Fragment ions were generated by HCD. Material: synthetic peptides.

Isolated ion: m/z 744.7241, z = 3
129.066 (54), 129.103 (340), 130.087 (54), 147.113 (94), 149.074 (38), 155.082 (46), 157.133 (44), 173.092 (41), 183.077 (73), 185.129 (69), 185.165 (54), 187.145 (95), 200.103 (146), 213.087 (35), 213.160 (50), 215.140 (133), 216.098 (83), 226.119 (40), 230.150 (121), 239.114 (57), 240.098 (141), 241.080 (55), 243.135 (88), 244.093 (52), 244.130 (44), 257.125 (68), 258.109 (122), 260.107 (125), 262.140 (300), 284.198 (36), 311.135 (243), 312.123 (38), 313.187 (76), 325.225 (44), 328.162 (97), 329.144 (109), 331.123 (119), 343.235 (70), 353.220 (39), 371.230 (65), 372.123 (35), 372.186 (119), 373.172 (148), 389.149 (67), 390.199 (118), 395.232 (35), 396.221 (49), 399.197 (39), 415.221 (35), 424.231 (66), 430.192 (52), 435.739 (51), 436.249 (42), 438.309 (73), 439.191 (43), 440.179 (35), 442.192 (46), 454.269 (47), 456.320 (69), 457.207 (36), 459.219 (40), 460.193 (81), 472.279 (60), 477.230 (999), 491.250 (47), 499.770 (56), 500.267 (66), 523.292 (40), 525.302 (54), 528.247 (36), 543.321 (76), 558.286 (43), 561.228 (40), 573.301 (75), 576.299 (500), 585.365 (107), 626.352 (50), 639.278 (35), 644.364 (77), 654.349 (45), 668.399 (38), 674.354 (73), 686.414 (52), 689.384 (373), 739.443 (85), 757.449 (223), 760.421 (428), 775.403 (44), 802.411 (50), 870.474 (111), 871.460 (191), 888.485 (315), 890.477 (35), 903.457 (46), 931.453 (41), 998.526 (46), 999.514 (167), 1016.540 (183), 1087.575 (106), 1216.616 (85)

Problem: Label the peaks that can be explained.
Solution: 147.113 [y1 +K]; 262.140 [y2 +D]; 390.199 [y3 +Q]; 477.230 [y4 +S]; 576.299 [y5 +V]; 689.384 [y6 +L]; 760.421 [y7 +A]; 1087.575 [y10 +AQQ]; 215.140 [b2 +IT]; 343.235 [b3 +K]; 456.320 [b4 +L]; 585.365 [b5 +E]; 686.414 [b6 +T]; 757.449 [b7 +A]; 888.485 [b8 +M]; 1016.540 [b9 +Q]; 573.301 [b10++ +E]; 1216.616 [b11 +A]; 129.103 [y1-H2O]; 130.087 [y1-NH3]; 244.130 [y2-H2O]; 372.186 [y3-H2O]; 373.172 [y3-NH3]; 459.219 [y4-H2O]; 558.286 [y5-H2O]; 325.225 [b3-H2O]; 438.309 [b4-H2O]; 668.399 [b6-H2O]; 739.443 [b7-H2O]; 870.474 [b8-H2O]; 871.460 [b8-NH3]; 435.739 [b8-H2O++]; 998.526 [b9-H2O]; 999.514 [b9-NH3]; 499.770 [b9-H2O++]; 500.267 [b9-NH3++]; 187.145 [a2]; 155.082 [int(TA-H2O)]; 157.133 [int(AL-CO)]; 173.092 [int(TA)]; 185.129 [int(AL)]; 185.165 [int(LV-CO)]; 200.103 [int(AQ)]; 213.160 [int(LV)]; 216.098 [int(SQ)]; 230.150 [int(TK)]; 240.098 [int(QE-H2O)]; 243.135 [int(LE)]; 244.093 [int(QD)]; 257.125 [int(QQ)]; 258.109 [int(QE)]; 260.107 [int(MQ)]; 284.198 [int(ALV)]; 311.135 [int(QEA-H2O)]; 313.187 [int(QAL)]; 328.162 [int(AQQ)]; 329.144 [int(QEA)]; 331.123 [int(SQD)]; 353.220 [int(KLE-H2O)]; 371.230 [int(KLE)]; 389.149 [int(MQE)]; 399.197 [int(AQQA)]; 415.221 [int(LETA)]; 430.192 [int(VSQD)]; 457.207 [int(QEAQ)]; 472.279 [int(TKLE)]

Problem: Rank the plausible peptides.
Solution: ITKLETAMQEAQQALVSQDK (0.99)

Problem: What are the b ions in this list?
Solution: b2, b3, b4, b5, b6, b7, b8, b9, b10 and b11.

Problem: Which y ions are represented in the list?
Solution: y1, y2, y3, y4, y5, y6, y7 and y10.

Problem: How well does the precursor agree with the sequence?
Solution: theoretical_mz=744.7229; error=+1.7 ppm.

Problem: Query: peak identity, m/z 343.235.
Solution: m/z 343.235, ion b3, the first 3 residues (ITK), charge 1+.